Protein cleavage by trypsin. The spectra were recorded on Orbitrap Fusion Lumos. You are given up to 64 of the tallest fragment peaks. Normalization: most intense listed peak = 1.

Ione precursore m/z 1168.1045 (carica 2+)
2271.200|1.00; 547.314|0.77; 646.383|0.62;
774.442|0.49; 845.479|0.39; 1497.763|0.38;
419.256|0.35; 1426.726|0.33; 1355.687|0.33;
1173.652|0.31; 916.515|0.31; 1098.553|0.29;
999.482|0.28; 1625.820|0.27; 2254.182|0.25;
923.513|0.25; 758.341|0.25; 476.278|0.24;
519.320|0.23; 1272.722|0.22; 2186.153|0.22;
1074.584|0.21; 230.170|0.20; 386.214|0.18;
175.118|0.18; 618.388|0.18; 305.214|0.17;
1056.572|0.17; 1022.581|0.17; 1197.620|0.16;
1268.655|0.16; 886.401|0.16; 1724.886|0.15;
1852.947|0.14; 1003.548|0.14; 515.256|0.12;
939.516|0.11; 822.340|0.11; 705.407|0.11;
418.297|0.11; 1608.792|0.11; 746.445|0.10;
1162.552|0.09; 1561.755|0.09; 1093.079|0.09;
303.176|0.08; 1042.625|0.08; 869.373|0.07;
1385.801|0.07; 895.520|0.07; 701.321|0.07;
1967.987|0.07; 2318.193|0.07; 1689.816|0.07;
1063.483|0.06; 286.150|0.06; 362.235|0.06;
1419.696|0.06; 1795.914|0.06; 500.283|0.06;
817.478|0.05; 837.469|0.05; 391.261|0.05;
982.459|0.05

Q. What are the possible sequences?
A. [TMTpro]-NGAVQAASAVVLQGGEEM[Oxidation]QR, almost certain, 99%

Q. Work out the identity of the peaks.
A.
175.118: y(1)
286.150: y(2)-NH3
303.176: y(2)
305.214: cleaved tag
386.214: y(3)-CH4SO
391.261: a(1)
419.256: b(1)
476.278: b(2)
515.256: y(4)-CH4SO
519.320: a(3)
547.314: b(3)
618.388: a(4)
646.383: b(4)
701.321: y(6)-CH4SO
746.445: a(5)
758.341: y(7)-CH4SO
774.442: b(5)
817.478: a(6)
822.340: y(7)
845.479: b(6)
886.401: y(8)-CH4SO
916.515: b(7)
999.482: y(9)-CH4SO
1003.548: b(8)
1056.572: b(9)-H2O
1063.483: y(9)
1074.584: b(9)
1098.553: y(10)-CH4SO
1162.552: y(10)
1173.652: b(10)
1197.620: y(11)-CH4SO
1268.655: y(12)-CH4SO
1272.722: b(11)
1355.687: y(13)-CH4SO
1385.801: b(12)
1419.696: y(13)
1426.726: y(14)-CH4SO
1497.763: y(15)-CH4SO
1561.755: y(15)
1625.820: y(16)-CH4SO
1689.816: y(16)
1724.886: y(17)-CH4SO
1795.914: y(18)-CH4SO
1852.947: y(19)-CH4SO

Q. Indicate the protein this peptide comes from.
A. Xaa-Pro dipeptidase (Pepd, Q11136), residues 37 to 56.

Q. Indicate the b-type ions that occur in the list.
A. b1, b2, b3, b4, b5, b6, b7, b8, b9, b10, b11 and b12.

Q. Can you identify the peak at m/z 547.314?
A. m/z 547.314 is labelled b(3), which refers to the first 3 residues (NGA), charge 1+.